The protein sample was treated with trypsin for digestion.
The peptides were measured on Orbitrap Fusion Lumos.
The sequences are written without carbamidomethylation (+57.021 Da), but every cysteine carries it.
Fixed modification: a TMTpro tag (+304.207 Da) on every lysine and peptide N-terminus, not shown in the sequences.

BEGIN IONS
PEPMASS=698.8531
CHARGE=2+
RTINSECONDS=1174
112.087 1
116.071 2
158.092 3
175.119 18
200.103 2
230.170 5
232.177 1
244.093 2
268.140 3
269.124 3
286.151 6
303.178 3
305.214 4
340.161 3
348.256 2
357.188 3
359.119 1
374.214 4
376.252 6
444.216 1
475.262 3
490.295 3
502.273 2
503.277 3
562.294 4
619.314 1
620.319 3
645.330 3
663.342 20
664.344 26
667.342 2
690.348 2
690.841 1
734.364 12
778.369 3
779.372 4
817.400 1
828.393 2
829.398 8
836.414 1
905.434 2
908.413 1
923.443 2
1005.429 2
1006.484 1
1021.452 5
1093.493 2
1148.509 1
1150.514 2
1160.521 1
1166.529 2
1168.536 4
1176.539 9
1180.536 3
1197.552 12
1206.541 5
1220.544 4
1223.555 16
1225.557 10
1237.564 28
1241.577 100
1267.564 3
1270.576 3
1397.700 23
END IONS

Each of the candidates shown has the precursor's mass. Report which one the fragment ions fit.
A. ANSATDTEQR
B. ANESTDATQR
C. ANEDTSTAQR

Choose C, ANEDTSTAQR. b and y ions with a match: 5 for A, 7 for B and 11 for C.

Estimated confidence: very high
Ion assignments: 112.087 [R-NH3 immonium], 158.092 [y1-NH3], 175.119 [y1], 286.151 [y2-NH3], 303.178 [y2], 305.214 [whole tag], 348.256 [a1], 357.188 [y3-NH3], 359.119 [internal-NED], 374.214 [y3], 376.252 [b1], 475.262 [y4], 490.295 [b2], 562.294 [y5], 645.330 [y6-H2O], 663.342 [y6], 734.364 [b4], 778.369 [y7], 817.400 [b5-H2O], 1021.452 [y9]